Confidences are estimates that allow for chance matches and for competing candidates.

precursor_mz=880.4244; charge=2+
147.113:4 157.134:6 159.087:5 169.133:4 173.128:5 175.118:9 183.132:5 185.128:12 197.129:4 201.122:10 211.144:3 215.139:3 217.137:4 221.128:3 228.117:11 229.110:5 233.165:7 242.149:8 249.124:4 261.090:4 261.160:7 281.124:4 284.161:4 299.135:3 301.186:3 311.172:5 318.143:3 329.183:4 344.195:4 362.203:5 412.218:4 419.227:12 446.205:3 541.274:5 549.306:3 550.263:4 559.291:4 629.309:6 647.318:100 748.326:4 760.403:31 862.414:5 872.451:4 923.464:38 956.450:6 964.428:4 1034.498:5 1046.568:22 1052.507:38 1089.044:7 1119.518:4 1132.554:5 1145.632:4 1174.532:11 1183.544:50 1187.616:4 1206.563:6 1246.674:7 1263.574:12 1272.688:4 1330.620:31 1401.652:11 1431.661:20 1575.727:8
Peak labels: y1 = 147.113; a2 = 157.134; b2 = 185.128; y2-NH3 = 201.122; LP internal = 211.144; TF-CO internal = 221.128; b3 = 242.149; TF internal = 249.124; ME internal = 261.090; a4 = 301.186; b4-H2O = 311.172; b4 = 329.183; y4-H2O = 344.195; y4 = 362.203; b5-H2O = 412.218; y5 = 419.227; y6 = 550.263; b6-H2O = 559.291; y7-H2O = 629.309; y7 = 647.318; y8 = 760.403; y9 = 923.464; y10-H2O = 1034.498; y10 = 1052.507; y11 = 1183.544; y12 = 1330.620; y13 = 1431.661; y15 = 1575.727
Suggested sequence: LAGSTFMEYLPMGGSAK
Confidence: secure, 99%
Formula: C78H122N18O24S2
Error: +1.2 ppm
Explained intensity: 67%
Precursor neutral mass: 1758.834 Da
Order taken from the database: L1-A2, G14-A16

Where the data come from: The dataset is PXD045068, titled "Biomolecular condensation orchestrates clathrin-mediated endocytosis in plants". Sample from Arabidopsis thaliana. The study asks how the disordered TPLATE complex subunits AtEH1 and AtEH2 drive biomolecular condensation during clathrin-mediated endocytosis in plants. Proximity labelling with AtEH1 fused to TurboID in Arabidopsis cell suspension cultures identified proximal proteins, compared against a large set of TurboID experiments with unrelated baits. Conditions of this sample: strain: PSB-D; material: cell suspension culture. The proteins underwent trypsin digestion. Acquired on Q Exactive.